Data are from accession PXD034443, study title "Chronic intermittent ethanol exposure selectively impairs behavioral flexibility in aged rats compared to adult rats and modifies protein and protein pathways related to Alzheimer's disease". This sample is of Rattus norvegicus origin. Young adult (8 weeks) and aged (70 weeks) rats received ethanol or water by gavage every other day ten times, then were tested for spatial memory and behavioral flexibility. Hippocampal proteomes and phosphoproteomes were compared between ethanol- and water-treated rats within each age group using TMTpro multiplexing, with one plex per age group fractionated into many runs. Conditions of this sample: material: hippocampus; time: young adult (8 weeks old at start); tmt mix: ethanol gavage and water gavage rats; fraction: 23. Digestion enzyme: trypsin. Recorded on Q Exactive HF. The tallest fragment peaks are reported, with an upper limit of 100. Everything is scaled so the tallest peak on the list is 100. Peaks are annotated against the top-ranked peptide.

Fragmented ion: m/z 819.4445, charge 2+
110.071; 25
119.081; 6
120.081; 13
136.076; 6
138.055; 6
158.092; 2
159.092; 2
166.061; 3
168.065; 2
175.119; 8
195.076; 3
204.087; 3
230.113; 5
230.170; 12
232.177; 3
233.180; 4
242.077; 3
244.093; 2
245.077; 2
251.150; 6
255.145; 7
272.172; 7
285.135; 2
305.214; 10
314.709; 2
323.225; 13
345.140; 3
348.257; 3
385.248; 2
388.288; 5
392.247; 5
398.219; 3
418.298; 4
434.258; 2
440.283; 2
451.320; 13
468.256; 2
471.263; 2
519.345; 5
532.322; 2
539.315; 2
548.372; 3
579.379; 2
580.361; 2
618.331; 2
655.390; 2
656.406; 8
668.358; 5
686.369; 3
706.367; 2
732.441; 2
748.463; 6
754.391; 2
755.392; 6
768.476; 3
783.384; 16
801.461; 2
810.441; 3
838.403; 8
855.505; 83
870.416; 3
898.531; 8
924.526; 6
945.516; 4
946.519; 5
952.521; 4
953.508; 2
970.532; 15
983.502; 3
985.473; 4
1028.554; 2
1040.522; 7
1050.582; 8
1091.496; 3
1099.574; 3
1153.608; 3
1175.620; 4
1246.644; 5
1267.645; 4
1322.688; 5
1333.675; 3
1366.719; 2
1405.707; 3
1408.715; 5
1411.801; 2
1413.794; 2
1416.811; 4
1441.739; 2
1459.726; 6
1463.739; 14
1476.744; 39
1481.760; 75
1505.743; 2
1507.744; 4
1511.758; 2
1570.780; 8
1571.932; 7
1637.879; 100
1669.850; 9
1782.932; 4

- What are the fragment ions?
  y1 +R	175.119
y2 +P	272.172
y6	655.390
y7 +L	768.476
y8 +S	855.505
y9 +N[Deamidated]	970.532
y10 +E	1099.574
y11 +F	1246.644
b1 +[TMTpro]-S	392.247
b2 +F	539.315
b3 +E	668.358
b4 +N[Deamidated]	783.384
b5 +S	870.416
b6 +L	983.502
b7 +G	1040.522
b8 +I	1153.608
b9 +N	1267.645
b10 +V	1366.719
y1-NH3	158.092
y2-NH3	255.145
y4-NH3	468.256
y9-H2O	952.521
y9-NH3	953.508
a4	755.392
parent-H2O(2+)	810.441
parent	1637.879
immonium F	120.081
tag ion	305.214

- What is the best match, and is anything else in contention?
  * [TMTpro]-SFEN[Deamidated]SLGINVPR (99%)

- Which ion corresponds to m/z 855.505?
  You are looking at y8 at m/z 855.505, which corresponds to the last 8 residues (SLGINVPR), charge 1+.

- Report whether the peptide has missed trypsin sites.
  None were missed.